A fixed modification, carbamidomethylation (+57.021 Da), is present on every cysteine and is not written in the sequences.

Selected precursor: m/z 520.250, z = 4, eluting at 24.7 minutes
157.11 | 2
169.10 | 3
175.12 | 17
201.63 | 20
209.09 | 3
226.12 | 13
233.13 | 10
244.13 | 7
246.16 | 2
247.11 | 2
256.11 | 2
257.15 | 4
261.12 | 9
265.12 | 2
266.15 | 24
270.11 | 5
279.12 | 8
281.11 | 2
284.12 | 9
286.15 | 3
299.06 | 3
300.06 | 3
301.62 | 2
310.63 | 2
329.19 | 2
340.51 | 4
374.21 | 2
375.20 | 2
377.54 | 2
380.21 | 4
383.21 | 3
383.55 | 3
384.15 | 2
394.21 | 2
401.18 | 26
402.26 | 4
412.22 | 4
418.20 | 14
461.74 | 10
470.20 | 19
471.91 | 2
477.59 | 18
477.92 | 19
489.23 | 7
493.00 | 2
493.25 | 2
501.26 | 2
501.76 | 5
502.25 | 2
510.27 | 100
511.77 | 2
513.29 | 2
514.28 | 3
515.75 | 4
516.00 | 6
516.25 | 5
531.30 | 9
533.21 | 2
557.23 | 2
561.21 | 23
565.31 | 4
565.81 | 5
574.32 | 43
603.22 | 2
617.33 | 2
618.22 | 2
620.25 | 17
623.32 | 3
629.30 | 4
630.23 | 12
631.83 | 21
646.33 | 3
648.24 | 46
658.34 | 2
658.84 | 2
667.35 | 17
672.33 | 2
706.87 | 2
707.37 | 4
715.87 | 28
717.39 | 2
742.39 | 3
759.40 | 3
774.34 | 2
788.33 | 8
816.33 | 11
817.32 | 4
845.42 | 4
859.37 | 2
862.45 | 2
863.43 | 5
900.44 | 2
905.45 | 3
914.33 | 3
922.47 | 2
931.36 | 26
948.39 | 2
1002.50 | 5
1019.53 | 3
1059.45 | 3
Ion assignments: 175.12 is y1 +R; 402.26 is y3 +AR; 201.63 is y3 2+; 531.30 is y4 +E; 266.15 is y4 2+; 646.33 is y5 +D; 759.40 is y6 +I; 380.21 is y6 2+; 922.47 is y7 +Y; 461.74 is y7 2+; 1019.53 is y8 +P; 510.27 is y8 2+; 340.51 is y8 3+; 574.32 is y9 2+ +K; 383.21 is y9 3+; 631.83 is y10 2+ +D; 667.35 is y11 2+ +A; 715.87 is y12 2+ +P; 477.59 is y12 3+; 286.15 is b2 +RE; 401.18 is b3 +D; 561.21 is b4 +C; 281.11 is b4 2+; 648.24 is b5 +S; 816.33 is b7 +PA; 931.36 is b8 +D; 1059.45 is b9 +K; 774.34 is b13 2+; 157.11 is y1-H2O; 513.29 is y4-H2O; 514.28 is y4-NH3; 257.15 is y4-H2O 2+; 629.30 is y5-NH3; 742.39 is y6-NH3; 905.45 is y7-NH3; 1002.50 is y8-NH3; 501.26 is y8-H2O 2+; 501.76 is y8-NH3 2+; 565.31 is y9-H2O 2+; 565.81 is y9-NH3 2+; 623.32 is y10-NH3 2+; 658.34 is y11-H2O 2+; 658.84 is y11-NH3 2+; 706.87 is y12-H2O 2+; 707.37 is y12-NH3 2+; 384.15 is b3-NH3; 630.23 is b5-H2O; 914.33 is b8-NH3; 533.21 is a4; 620.25 is a5; 788.33 is a7; 515.75 is precursor-H2O 4+; 516.00 is precursor-NH3 4+; 169.10 is internal PA; 233.13 is internal PY-CO; 244.13 is internal DK; 261.12 is internal PY; 284.12 is internal PAD; 374.21 is internal PYI; 412.22 is internal PADK; 489.23 is internal PYID; 672.33 is internal PADKPY; 383.55 is y9 3+ isotope; 477.92 is y12 3+ isotope; 516.25 is precursor-NH3 4+ isotope
Best candidate: REDCSPADKPYIDEARR
Probability: 99%
Other possibilities: nothing close
Calculated monoisotopic mass: 2076.9647 Da
Share of listed intensity explained: 84%
Protein match: Carboxymethylenebutenolidase homolog (CMBL, Q96DG6)
Precursor neutral mass: 2076.971 Da

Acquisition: Sample: Homo sapiens. The proteins underwent trypsin digestion. Recorded with HCD fragmentation (instrument: Q Exactive).